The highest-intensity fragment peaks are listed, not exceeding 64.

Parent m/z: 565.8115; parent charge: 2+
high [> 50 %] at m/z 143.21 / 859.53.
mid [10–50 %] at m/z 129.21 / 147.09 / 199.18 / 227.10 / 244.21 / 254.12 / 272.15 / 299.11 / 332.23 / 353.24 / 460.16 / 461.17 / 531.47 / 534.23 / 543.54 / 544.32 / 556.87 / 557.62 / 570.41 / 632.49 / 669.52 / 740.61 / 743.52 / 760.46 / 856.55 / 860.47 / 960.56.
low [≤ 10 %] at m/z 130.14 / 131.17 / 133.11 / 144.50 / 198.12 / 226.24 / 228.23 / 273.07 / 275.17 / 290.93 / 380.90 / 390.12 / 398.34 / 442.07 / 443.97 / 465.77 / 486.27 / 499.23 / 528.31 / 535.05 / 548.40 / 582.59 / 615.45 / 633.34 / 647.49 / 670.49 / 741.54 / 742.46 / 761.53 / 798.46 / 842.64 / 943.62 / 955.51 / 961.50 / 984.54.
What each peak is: {"147.09": "y1 +K", "275.17": "y2 +Q", "332.23": "y3 +G", "460.16": "y4 +Q", "531.47": "y5 +A", "632.49": "y6 +T", "760.46": "y7 +Q", "380.90": "y7^2", "859.53": "y8 +V", "960.56": "y9 +T", "272.15": "b2 +(cam)-LT", "499.23": "b4 +VQ", "856.55": "b8", "984.54": "b9 +Q", "615.45": "y6-NH3", "742.46": "y7-H2O", "943.62": "y9-NH3", "254.12": "b2-H2O", "353.24": "b3-H2O", "143.21": "a1", "244.21": "a2", "556.87": "p-H2O^2", "633.34": "y6+i", "761.53": "y7+i", "860.47": "y8+i", "961.50": "y9+i"}
First choice: (cam)-LTVQTAQGQK
Match probability: 85%
PTMs: carbamidomethylation on the N-terminus
Molecular formula: C47H83N15O17
Calculated mass: 1129.6091 Da
Mass error: -0.6 ppm
Precursor neutral mass: 1129.608 Da
Order not fixed by the main ion series: none

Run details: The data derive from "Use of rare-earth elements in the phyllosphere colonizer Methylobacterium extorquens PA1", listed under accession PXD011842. The analysed material came from Methylorubrum extorquens PA1. Protease: trypsin. Instrument and fragmentation method: Orbitrap Fusion, HCD. MS2 resolution: low (0.5 m/z tolerance).